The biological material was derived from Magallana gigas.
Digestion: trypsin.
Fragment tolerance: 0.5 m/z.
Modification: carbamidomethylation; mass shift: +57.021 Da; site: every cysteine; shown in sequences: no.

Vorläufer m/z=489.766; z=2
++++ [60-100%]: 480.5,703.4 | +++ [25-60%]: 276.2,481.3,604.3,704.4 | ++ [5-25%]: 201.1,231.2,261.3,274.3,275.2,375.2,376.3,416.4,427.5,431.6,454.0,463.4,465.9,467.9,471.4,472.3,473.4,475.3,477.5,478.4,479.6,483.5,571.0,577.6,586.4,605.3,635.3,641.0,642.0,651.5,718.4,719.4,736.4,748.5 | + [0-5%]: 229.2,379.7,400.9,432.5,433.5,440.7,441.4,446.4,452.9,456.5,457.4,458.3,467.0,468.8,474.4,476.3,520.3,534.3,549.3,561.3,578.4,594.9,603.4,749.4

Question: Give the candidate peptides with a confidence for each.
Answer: FKVEVDGGK
Confidence: 0.99
Runners-up: none found

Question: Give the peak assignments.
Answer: 261.3 [y3], 475.3 [y5], 604.3 [y6], 703.4 [y7], 416.4 [y8++], 276.2 [b2], 375.2 [b3], 603.4 [b5], 718.4 [b6], 480.5 [parent-H2O++], 605.3 [y6 M+1], 704.4 [y7 M+1], 719.4 [b6 M+1]

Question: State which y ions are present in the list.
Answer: y3, y5, y6, y7 and y8.

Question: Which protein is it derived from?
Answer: Apoptosis-inducing factor 3 (CGI_10006300, K1QFI3), residues 446 to 454; number of other genes with the same peptide: 4.

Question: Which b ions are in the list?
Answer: b2, b3, b5 and b6.